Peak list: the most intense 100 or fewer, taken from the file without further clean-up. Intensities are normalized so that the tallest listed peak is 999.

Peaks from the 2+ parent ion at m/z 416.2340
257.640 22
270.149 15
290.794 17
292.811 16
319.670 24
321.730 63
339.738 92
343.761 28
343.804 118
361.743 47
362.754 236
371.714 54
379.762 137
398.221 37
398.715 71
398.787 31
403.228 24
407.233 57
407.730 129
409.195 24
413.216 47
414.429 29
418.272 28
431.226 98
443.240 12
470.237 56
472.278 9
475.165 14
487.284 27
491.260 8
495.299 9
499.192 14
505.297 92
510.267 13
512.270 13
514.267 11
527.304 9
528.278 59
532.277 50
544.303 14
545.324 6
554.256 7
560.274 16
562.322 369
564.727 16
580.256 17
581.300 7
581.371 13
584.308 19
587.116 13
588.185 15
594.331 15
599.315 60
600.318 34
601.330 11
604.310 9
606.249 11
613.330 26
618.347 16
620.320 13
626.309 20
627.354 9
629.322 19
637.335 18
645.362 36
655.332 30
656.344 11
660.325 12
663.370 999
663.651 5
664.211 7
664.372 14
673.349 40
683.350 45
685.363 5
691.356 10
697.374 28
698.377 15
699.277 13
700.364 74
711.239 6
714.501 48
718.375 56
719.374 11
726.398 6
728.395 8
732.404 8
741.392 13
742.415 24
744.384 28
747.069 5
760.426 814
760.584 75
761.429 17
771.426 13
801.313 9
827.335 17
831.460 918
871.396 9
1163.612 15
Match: APTGSGKTI [75%]; alternatively APTGSGKTL [25%]
The I/L forms fit the peaks equally well.
Precursor neutral mass: 830.453 Da
Fragment annotation (first sequence): 418.272 = y4; 505.297 = y5; 562.322 = y6; 663.370 = y7; 760.426 = y8; 270.149 = b3; 599.315 = b7; 700.364 = b8; 487.284 = y5-H2O; 544.303 = y6-H2O; 645.362 = y7-H2O; 742.415 = y8-H2O; 371.714 = y8-H2O++; 581.300 = b7-H2O; 683.350 = b8-NH3; 407.233 = prec-H2O++; 407.730 = prec-NH3++; 831.460 = prec; 528.278 = internal PTGSGK; 600.318 = b7 M+1; 601.330 = b7 M+2; 664.372 = y7 M+1; 761.429 = y8 M+1

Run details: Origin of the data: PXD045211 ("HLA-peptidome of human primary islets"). The origin of the sample is Homo sapiens. Conditions of this sample: material: pancreatic islets; clinical group: non-diabetic donor; treatment: none (untreated); extract: HLA class I-bound peptides (W6/32 immunoprecipitation). No protease digestion was performed before the peptides were measured. The instrument was timsTOF SCP.